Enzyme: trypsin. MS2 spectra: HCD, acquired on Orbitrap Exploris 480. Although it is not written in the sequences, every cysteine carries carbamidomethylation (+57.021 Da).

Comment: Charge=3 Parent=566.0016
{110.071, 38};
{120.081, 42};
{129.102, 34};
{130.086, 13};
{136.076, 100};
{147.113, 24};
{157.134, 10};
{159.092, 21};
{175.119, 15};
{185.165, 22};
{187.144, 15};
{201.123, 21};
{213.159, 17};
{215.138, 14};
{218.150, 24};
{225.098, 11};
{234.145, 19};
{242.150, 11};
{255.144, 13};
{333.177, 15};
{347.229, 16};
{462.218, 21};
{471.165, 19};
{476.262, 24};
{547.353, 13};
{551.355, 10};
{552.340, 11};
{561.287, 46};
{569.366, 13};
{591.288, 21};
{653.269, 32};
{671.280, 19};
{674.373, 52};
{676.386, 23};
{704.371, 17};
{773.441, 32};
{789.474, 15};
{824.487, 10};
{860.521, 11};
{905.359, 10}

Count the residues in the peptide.
Residue count: 16.

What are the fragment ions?
674.373 (y6), 561.287 (y5), 129.102 (y1-18), 773.441 (y7), 147.113 (y1), 218.150 (y2), 201.123 (y2-17), 462.218 (y4), 333.177 (y3), 569.366 (b5), 130.086 (y1-17), 552.340 (b5-17), 242.150 (b2), 824.487 (b8), 551.355 (b5-18)

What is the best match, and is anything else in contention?
QLLLTPSAVVIVEDAK (confidence 0.99)